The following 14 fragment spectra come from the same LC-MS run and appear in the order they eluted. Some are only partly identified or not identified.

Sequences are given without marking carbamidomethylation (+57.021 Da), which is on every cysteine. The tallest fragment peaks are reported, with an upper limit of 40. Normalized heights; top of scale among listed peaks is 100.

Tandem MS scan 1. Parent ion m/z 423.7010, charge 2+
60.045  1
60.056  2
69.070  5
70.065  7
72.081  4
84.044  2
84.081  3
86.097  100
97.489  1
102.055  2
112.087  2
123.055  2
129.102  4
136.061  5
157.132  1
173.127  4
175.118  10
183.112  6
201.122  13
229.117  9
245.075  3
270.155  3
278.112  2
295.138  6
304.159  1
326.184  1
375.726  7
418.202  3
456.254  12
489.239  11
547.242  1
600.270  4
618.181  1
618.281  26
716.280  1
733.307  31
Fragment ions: 84.044 -> immonium E-H2O; 86.097 -> immonium L/I; 102.055 -> immonium E; 112.087 -> immonium R-NH3; 175.118 -> y1+; 201.122 -> a2+; 229.117 -> b2+; 245.075 -> int DE; 304.159 -> y2+; 418.202 -> y3+; 489.239 -> y4+; 600.270 -> y5-H2O+; 618.281 -> y5+; 716.280 -> y6-NH3+; 733.307 -> y6+
Interpretation: IDEANQ(deam)R, probability 98%
Elemental formula: C33H55N11O15
Matched intensity: 73%

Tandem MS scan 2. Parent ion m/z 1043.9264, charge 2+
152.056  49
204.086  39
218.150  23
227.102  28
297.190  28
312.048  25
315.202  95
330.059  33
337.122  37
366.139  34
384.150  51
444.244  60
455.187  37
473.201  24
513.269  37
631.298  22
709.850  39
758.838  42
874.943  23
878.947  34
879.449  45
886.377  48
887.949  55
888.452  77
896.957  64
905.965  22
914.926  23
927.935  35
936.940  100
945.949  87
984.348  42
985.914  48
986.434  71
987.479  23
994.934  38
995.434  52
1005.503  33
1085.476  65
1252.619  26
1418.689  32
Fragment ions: 218.150 -> y2+; 297.190 -> y3-H2O+; 315.202 -> y3+; 384.150 -> b4-H2O+; 455.187 -> b5-H2O+; 473.201 -> b5+; 631.298 -> int PS(ph)PIR; 758.838 -> y13-H3PO4++; 886.377 -> y8-H3PO4+; 984.348 -> y8+; 994.934 -> parent-H3PO4++; 995.434 -> parent-H3PO4++ isotope; 1005.503 -> b10-H3PO4+; 1085.476 -> b10-H2O+; 1252.619 -> y11-H3PO4+
Interpretation: ENSAAPS(ph)PIRPHS(ph)TS(ph)PAK, probability 55%; ENSAAPS(ph)PIRPHST(ph)S(ph)PAK, probability 30%
Positional isomers that this scan does not fully resolve.
Source protein: Paralemmin-1 (Palm, Q920Q0)
Location: 110-127
Species: Rattus norvegicus

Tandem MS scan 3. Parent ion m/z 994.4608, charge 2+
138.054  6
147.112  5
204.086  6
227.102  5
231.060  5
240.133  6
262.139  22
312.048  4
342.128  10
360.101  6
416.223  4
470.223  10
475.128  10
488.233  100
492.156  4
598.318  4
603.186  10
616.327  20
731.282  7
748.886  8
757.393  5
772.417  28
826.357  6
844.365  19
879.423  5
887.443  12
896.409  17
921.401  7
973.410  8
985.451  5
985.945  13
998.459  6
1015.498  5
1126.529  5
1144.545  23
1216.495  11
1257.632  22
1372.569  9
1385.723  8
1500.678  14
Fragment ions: 147.112 -> y1+; 227.102 -> int PE; 231.060 -> b2+; 262.139 -> y2+; 342.128 -> int PED; 360.101 -> b3+; 470.223 -> y4-H2O+; 475.128 -> b4+; 488.233 -> y4+; 598.318 -> y5-H2O+; 603.186 -> b5+; 616.327 -> y5+; 731.282 -> b6+; 748.886 -> y13-NH3++; 757.393 -> y13++; 772.417 -> y7+; 826.357 -> b7-H2O+; 844.365 -> b7+; 879.423 -> y15++; 887.443 -> y8+; 921.401 -> b16++; 973.410 -> b8+; 985.451 -> parent-H2O++; 985.945 -> parent-NH3++; 1015.498 -> y9+; 1126.529 -> y10-H2O+; 1144.545 -> y10+; 1216.495 -> b10+; 1257.632 -> y11+; 1372.569 -> b12+; 1385.723 -> y12+; 1500.678 -> b13+
Interpretation: N(deam)DEDQKIEQDGVKPEDK, probability 99%
Elemental formula: C81H130N22O36
Matched intensity: 89%
Source protein: Neuromodulin (Gap43, P07936)
Location: 14-30
Species: Rattus norvegicus

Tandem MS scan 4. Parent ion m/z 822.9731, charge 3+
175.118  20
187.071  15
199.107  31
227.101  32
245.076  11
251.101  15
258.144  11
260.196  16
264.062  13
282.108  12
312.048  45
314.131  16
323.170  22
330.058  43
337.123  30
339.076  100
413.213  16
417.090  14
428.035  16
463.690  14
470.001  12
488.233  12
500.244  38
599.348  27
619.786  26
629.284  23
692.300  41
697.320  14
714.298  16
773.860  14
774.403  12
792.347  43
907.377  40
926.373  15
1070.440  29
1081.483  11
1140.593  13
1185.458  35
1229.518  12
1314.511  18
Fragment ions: 199.107 -> a2+; 227.101 -> b2+; 258.144 -> y2-H2O+; 314.131 -> b3+; 413.213 -> y3+; 500.244 -> y4+; 629.284 -> y5+; 714.298 -> b7-H3PO4+; 792.347 -> y6+; 907.377 -> y7+; 926.373 -> b9-H3PO4+; 1070.440 -> y8+; 1185.458 -> y9+; 1314.511 -> y10+
Interpretation: PESTTES(ph)PDEEDYDYESHEK, probability 75%; PEST(ph)TESPDEEDYDYESHEK, probability 10%; PESTT(ph)ESPDEEDYDYESHEK, probability 10%; PES(ph)TTESPDEEDYDYESHEK, probability 5%
Positional isomers that this scan does not fully resolve.
Source protein: Microtubule-associated protein 1B (Map1b, P15205)
Location: 1868-1887
Species: Rattus norvegicus

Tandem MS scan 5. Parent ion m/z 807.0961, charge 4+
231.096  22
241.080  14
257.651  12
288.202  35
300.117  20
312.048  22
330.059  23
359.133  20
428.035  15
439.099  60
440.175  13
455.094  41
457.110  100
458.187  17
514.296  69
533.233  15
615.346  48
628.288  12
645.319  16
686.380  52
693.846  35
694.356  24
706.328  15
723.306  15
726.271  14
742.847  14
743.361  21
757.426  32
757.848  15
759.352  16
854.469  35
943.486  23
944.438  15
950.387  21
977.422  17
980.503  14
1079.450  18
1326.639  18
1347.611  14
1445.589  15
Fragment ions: 257.651 -> y4++; 288.202 -> y2+; 300.117 -> int PSD; 458.187 -> int PSDSA; 514.296 -> y4+; 615.346 -> y5+; 645.319 -> y13-H3PO4++; 686.380 -> y6+; 693.846 -> y14-H3PO4++; 742.847 -> y14++; 757.426 -> y7+; 854.469 -> y8+; 980.503 -> y10-H3PO4+
Interpretation: AQPSDSAPEKGNKS(ph)PS(ph)PPPDGS(ph)PAATPEIR, probability 30%; AQPSDS(ph)APEKGNKS(ph)PSPPPDGS(ph)PAATPEIR, probability 15%; AQPS(ph)DSAPEKGNKS(ph)PSPPPDGS(ph)PAATPEIR, probability 10%; AQPSDS(ph)APEKGNKSPS(ph)PPPDGS(ph)PAATPEIR, probability 10%
Positional isomers that this scan does not fully resolve.

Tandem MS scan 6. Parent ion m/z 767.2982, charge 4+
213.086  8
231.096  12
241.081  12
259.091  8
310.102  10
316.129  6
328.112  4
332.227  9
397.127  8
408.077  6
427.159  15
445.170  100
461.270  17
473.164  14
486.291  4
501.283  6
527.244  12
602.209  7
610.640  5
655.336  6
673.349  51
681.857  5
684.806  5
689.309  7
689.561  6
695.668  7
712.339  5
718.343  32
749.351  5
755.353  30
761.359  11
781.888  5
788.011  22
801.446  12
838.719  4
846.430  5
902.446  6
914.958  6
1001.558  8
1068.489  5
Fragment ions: 231.096 -> a2+; 241.081 -> b2-H2O+; 259.091 -> b2+; 328.112 -> b3-H3PO4+; 332.227 -> y3+; 408.077 -> b3-H2O+; 461.270 -> y4+; 501.283 -> y9++; 527.244 -> int PDEGK; 655.336 -> y6-H2O+; 673.349 -> y6+; 681.857 -> y12++; 801.446 -> y7+; 846.430 -> y15++; 914.958 -> y16++; 1001.558 -> y9+
Interpretation: EES(ph)YES(ph)S(ph)GEHESLTMESLKPDEGKK, probability 55%; EES(ph)Y(ph)ES(ph)SGEHESLTMESLKPDEGKK, probability 5%; EES(ph)Y(ph)ESS(ph)GEHESLTMESLKPDEGKK, probability 5%
Positional isomers that this scan does not fully resolve.

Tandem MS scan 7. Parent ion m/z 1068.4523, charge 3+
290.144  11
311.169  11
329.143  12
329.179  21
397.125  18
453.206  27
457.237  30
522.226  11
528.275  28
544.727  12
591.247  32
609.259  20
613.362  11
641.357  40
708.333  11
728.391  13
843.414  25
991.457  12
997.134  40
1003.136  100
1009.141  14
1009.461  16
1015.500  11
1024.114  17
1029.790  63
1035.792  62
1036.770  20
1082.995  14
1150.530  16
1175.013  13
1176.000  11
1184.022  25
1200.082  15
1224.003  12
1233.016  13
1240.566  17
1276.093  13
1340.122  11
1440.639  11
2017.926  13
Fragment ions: 290.144 -> y2+; 311.169 -> b3-H2O+; 329.143 -> int AEGA; 329.179 -> b3+; 453.206 -> y3+; 457.237 -> b5+; 522.226 -> y4-H3PO4+; 528.275 -> b6+; 544.727 -> y9-H2O++; 609.259 -> y5-H3PO4+; 613.362 -> a7+; 641.357 -> b7+; 728.391 -> b8+; 843.414 -> b9+; 1035.792 -> parent-H3PO4+++; 1150.530 -> b25-H3PO4++; 1233.016 -> y24-H3PO4++
Interpretation: KAEGAALSN(deam)AT(ph)GAVESTSQAGDRGSVSS(ph)YDR, probability 75%; KAEGAALSNATGAVESTSQAGDRGS(ph)VSS(ph)YDR at M+1, probability 5%
Source protein: Protein kinase C and casein kinase substrate in neurons protein 1 (Pacsin1, Q9Z0W5)
Location: 319-349
Species: Rattus norvegicus

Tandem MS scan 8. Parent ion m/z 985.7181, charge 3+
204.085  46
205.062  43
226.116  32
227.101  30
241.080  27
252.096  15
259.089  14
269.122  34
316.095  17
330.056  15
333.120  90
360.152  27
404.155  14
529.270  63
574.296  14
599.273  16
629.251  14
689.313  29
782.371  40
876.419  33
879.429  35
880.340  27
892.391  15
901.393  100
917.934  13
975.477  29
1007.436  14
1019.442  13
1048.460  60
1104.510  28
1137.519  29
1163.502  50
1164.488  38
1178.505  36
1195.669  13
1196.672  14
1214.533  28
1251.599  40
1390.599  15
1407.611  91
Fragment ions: 205.062 -> b2+; 226.116 -> int QP; 269.122 -> b3-CH4SO+; 316.095 -> b3-NH3+; 333.120 -> b3+; 360.152 -> int PFD; 404.155 -> b4+; 574.296 -> y5+; 689.313 -> y6+; 901.393 -> y8+; 1007.436 -> y18-H3PO4++; 1048.460 -> y9+; 1407.611 -> y12+
Interpretation: M(ox)GQAGS(ph)TIS(ph)NSHAQPFDFPDDNQNAK at M+2, probability 25%; M(ox)GQAGS(ph)TISNS(ph)HAQPFDFPDDNQNAK at M+2, probability 25%; M(ox)GQAGST(ph)ISNS(ph)HAQPFDFPDDNQNAK at M+2, probability 15%; M(ox)GQAGST(ph)IS(ph)NSHAQPFDFPDDNQNAK at M+2, probability 10%
Positional isomers that this scan does not fully resolve.

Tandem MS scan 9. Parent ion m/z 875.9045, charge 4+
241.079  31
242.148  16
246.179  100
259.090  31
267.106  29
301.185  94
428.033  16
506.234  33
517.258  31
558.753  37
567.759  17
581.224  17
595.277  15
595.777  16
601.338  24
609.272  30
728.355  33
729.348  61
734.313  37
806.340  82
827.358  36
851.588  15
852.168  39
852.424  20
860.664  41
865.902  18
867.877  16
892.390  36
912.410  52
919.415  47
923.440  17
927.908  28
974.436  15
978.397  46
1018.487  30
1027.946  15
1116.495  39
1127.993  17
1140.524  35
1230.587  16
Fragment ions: 242.148 -> int QL; 267.106 -> b2+; 301.185 -> y3+; 517.258 -> y5+; 558.753 -> b11-H2O++; 567.759 -> b11++; 581.224 -> b6+; 729.348 -> y7+; 806.340 -> b8+; 892.390 -> y17++; 919.415 -> b9+; 927.908 -> y18++; 1027.946 -> y20++; 1116.495 -> b11-H2O+; 1230.587 -> b12-NH3+
Interpretation: EHAADGPQLQSLAQAEAS(ph)ASGNLTKESPDTN(deam)GPK, probability 85%
Elemental formula: C141H227N42O60P
Matched intensity: 43%
Source protein: A-kinase anchor protein 12 (Akap12, Q5QD51)
Location: 1611-1644
Species: Rattus norvegicus

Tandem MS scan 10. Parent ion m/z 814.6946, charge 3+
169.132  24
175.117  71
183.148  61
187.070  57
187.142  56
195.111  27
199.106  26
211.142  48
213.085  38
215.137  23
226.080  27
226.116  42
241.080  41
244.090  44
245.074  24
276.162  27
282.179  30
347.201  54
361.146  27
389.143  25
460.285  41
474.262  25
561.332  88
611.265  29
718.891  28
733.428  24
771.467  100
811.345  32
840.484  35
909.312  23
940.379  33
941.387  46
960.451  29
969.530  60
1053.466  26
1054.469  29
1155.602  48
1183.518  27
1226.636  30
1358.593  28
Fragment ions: 175.117 -> y1+; 183.148 -> int PL-CO; 187.070 -> int GQ(deam); 187.142 -> int IT-CO; 211.142 -> int PL; 215.137 -> int IT; 226.080 -> b2-H2O+; 244.090 -> b2+; 245.074 -> int ED; 276.162 -> y2+; 282.179 -> int PLA; 347.201 -> y3+; 389.143 -> b3-H2O+; 460.285 -> y4+; 561.332 -> y5+; 718.891 -> y14-H3PO4++; 771.467 -> y7+; 840.484 -> y8-H3PO4+; 969.530 -> y9-H3PO4+; 1155.602 -> y11-H3PO4+; 1226.636 -> y12-H3PO4+
Interpretation: ENYEDQEPLAGQ(deam)ES(ph)PITLATR, probability 85%
Elemental formula: C100H157N26O43P
Matched intensity: 63%
Source protein: Tankyrase 1 binding protein 1 (Tnks1bp1, D3ZF26)
Location: 583-603
Species: Rattus norvegicus

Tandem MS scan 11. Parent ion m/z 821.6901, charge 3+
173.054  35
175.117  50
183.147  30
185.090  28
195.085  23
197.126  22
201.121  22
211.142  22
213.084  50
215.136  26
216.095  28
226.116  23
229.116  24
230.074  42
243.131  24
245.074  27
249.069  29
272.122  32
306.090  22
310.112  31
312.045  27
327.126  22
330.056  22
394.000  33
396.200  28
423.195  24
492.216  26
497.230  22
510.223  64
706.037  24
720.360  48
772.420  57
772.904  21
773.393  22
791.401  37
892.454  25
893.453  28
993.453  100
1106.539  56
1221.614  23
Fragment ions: 173.054 -> int GD; 183.147 -> int PL-CO; 185.090 -> int SP; 195.085 -> b2+; 197.126 -> int LT-H2O; 201.121 -> int LS; 211.142 -> int PL; 215.136 -> int LT; 216.095 -> int TN; 229.116 -> int DL; 245.074 -> int DE; 249.069 -> y2+; 306.090 -> y3+; 310.112 -> b3+; 396.200 -> b8++; 423.195 -> b4+; 492.216 -> b5-H2O+; 497.230 -> b10++; 510.223 -> b5+; 720.360 -> b7+; 773.393 -> b8-H2O+; 791.401 -> b8+; 993.453 -> b10+; 1106.539 -> b11+
Interpretation: GHDLSPLASDILTNTSGSM(ox)DEGDD, probability 90%
Elemental formula: C98H155N27O45S
Matched intensity: 61%

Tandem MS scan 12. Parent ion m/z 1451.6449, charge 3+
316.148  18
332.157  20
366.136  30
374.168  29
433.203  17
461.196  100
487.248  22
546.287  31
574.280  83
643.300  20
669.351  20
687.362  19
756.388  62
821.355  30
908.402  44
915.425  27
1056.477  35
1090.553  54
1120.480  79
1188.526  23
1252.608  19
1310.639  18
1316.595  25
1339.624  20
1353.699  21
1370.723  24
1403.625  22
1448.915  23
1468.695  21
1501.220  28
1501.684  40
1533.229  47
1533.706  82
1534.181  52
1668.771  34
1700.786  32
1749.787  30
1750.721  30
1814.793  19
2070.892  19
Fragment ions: 332.157 -> b3+; 374.168 -> int PFE; 433.203 -> a4+; 461.196 -> b4+; 487.248 -> int PFEI; 546.287 -> a5+; 574.280 -> b5+; 669.351 -> b6-H2O+; 687.362 -> b6+; 756.388 -> b7-H3PO4+; 908.402 -> y8+; 1056.477 -> y10-CH4SO+; 1120.480 -> y10+; 1188.526 -> b11-H3PO4+; 1252.608 -> y12-CH4SO+; 1316.595 -> y12+; 1339.624 -> y13-CH4SO+; 1403.625 -> y13+; 1501.684 -> y29-CH4SO++; 1533.706 -> y29++; 1700.786 -> y33-H3PO4++; 1814.793 -> y17+
Interpretation: SPFEIIS(ph)PPAS(ph)PPEMTGQ(deam)RVPSAPGQESPVPDTESTAPM(ox)R at M+1, probability 55%; SPFEIIS(ph)PPAS(ph)PPEMTGQRVPSAPGQ(deam)ESPVPDTESTAPM(ox)R at M+1, probability 20%; SPFEIIS(ph)PPAS(ph)PPEMTGQRVPSAPGQESPVPDTESTAPM(ox)R at M+2, probability 5%
Either deamidation, or the instrument picked a heavier isotope.

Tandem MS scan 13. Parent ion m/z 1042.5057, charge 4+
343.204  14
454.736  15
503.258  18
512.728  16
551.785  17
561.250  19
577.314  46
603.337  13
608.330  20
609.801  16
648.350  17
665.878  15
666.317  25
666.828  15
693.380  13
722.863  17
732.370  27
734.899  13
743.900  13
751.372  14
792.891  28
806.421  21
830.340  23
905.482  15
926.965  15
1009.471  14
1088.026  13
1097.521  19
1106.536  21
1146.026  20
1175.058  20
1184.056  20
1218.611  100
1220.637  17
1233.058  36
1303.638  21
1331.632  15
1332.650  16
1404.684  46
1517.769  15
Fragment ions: 343.204 -> y3+; 512.728 -> b9++; 561.250 -> b10++; 577.314 -> y5+; 609.801 -> y12++; 648.350 -> y6+; 666.317 -> b12++; 722.863 -> b13++; 732.370 -> b7-H3PO4+; 751.372 -> b14++; 792.891 -> b15-H2O++; 806.421 -> y8+; 830.340 -> b7+; 905.482 -> y9+; 926.965 -> y17++; 1146.026 -> y21++; 1184.056 -> y23-H3PO4++; 1218.611 -> y12+; 1233.058 -> y23++; 1303.638 -> a12+; 1331.632 -> b12+; 1332.650 -> b26-H3PO4++; 1404.684 -> y13+; 1517.769 -> y14+
Interpretation: SS(ph)PPRPQPPPPLLGTVSSPSSS(ph)PTHLWPSEVSAAPHPAR at M+1, probability 40%; SS(ph)PPRPQPPPPLLGTVSS(ph)PSSSPTHLWPSEVSAAPHPAR at M+1, probability 15%; SS(ph)PPRPQPPPPLLGTVSSPSS(ph)SPTHLWPSEVSAAPHPAR at M+1, probability 10%; SS(ph)PPRPQPPPPLLGTVSSPS(ph)SSPTHLWPSEVSAAPHPAR at M+1, probability 5%
Positional isomers that this scan does not fully resolve.

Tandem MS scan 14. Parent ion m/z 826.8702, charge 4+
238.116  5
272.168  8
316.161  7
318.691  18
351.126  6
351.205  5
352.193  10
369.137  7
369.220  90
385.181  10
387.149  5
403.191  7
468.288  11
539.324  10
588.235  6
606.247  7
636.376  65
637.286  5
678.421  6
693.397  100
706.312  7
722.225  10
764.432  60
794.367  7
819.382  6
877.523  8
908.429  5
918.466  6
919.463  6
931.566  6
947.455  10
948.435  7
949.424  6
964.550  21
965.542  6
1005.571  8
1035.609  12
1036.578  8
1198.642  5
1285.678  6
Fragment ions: 272.168 -> y2+; 316.161 -> int PAF; 318.691 -> y6++; 352.193 -> y3-NH3+; 369.220 -> y3+; 387.149 -> b4-H3PO4+; 403.191 -> int PAFS; 468.288 -> y4+; 539.324 -> y5+; 636.376 -> y6+; 693.397 -> y7+; 722.225 -> b7-H3PO4+; 764.432 -> y8+; 877.523 -> y9+; 964.550 -> y10+; 1198.642 -> y12+; 1285.678 -> y13+
Interpretation: ETSS(ph)PAS(ph)PQNLQSDTPAFSYASLAGPAVPPR at M+1, probability 35%; ETSS(ph)PASPQNLQSDT(ph)PAFSYASLAGPAVPPR at M+1, probability 10%; ETSSPAS(ph)PQNLQSDT(ph)PAFSYASLAGPAVPPR at M+1, probability 10%; ETS(ph)SPAS(ph)PQNLQSDTPAFSYASLAGPAVPPR at M+1, probability 5%
Positional isomers that this scan does not fully resolve.

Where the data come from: Species listed for the study: Macaca mulatta and Rattus norvegicus. Digestion of the proteins employed trypsin. For these measurements the instrument was Q Exactive.